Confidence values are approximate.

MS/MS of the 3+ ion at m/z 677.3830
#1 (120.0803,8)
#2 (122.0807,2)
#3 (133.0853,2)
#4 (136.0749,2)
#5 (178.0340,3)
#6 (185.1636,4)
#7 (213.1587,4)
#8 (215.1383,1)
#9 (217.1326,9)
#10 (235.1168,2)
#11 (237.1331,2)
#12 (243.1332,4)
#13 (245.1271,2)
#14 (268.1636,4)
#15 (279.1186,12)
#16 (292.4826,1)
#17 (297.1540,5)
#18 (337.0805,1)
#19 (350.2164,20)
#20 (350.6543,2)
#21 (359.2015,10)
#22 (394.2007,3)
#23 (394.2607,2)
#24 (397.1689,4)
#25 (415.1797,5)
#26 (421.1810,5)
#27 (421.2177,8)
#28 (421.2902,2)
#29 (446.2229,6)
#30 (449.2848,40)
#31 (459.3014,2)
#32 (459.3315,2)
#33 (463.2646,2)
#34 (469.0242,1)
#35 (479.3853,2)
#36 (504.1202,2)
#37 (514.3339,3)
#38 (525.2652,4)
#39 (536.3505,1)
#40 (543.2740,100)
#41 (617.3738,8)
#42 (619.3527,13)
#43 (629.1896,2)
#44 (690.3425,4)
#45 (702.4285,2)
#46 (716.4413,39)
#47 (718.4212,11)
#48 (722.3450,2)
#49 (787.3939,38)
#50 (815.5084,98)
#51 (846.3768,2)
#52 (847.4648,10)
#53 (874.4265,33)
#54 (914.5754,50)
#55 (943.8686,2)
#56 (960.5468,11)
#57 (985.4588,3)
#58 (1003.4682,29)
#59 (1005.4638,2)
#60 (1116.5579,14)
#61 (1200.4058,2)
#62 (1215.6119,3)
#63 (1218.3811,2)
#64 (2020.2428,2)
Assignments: imm F at 120.0803 | a2 at 185.1636 | b2 at 213.1587 | internal-IE-CO at 215.1383 | internal-PF-CO at 217.1326 | internal-VH at 237.1331 | internal-IE at 243.1332 | internal-PF at 245.1271 | internal-VPA at 268.1636 | b3 at 350.2164 | y7++ at 394.2007 | internal-PPSD at 397.1689 | a4 at 421.2902 | y4 at 446.2229 | b4 at 449.2848 | b10++ at 514.3339 | y5-H2O at 525.2652 | y5 at 543.2740 | b6 at 617.3738 | y6 at 690.3425 | b7 at 716.4413 | y7 at 787.3939 | b8 at 815.5084 | y8 at 874.4265 | b9 at 914.5754 | y9-H2O at 985.4588 | y9 at 1003.4682 | y10 at 1116.5579 | y11 at 1215.6119
Best candidate: IVHVPAVVVIESPFPPSDK
Certainty: 99%
Error: +1.2 ppm | Explained intensity: 80% | Order taken from the database: I1-V2, P5-A6, P16-K19

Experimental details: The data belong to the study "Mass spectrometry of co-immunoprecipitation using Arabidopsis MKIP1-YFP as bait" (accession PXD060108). Sample from Arabidopsis thaliana. The sample: strain: Col-0; extract: anti-YFP co-immunoprecipitate. The protease here was trypsin. Instrument for these spectra: Q Exactive. Fragment peaks have been charge-reduced to 1+ wherever their charge could be determined.